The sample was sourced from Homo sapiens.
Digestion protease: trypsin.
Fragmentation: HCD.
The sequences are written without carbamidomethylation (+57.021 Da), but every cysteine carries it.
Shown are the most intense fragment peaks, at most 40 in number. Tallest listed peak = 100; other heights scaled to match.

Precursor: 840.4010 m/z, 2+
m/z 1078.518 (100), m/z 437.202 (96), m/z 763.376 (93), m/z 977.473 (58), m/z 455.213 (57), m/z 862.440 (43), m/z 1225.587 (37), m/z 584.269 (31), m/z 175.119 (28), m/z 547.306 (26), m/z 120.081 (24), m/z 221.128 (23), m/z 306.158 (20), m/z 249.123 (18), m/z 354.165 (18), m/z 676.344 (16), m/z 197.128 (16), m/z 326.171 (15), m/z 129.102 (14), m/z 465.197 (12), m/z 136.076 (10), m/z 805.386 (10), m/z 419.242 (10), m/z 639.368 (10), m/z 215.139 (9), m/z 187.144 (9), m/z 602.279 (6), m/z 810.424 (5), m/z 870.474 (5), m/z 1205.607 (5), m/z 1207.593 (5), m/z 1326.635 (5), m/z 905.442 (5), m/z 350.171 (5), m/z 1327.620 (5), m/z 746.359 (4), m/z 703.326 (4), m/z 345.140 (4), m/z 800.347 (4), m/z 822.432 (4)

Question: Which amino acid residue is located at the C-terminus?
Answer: R = arginine.

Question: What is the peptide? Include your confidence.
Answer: [-17.0265]-QEITFTDVSEQLMR - 99%

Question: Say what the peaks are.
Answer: 175.119 y1 | 306.158 y2 | 419.242 y3 | 547.306 y4 | 676.344 y5 | 763.376 y6 | 862.440 y7 | 977.473 y8 | 1078.518 y9 | 1225.587 y10 | 1326.635 y11 | 354.165 b3 | 455.213 b4 | 602.279 b5 | 703.326 b6 | 437.202 b4-H2O | 584.269 b5-H2O | 800.347 b7-H2O | 326.171 a3 | 187.144 int. IT-CO | 197.128 int. IT-H2O | 215.139 int. IT | 221.128 int. TF-CO | 249.123 int. TF | 345.140 int. SEQ | 350.171 int. TFT | 465.197 int. TFTD | 120.081 imm F

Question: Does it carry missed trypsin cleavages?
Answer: No missed cleavages.

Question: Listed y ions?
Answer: y1, y2, y3, y4, y5, y6, y7, y8, y9, y10 and y11.

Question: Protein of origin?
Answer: Zinc finger protein 148 (ZNF148, Q9UQR1), residues 116 to 129.

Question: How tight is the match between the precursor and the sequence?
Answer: Since the calculated m/z is 840.4009, the error works out to +0.1 ppm.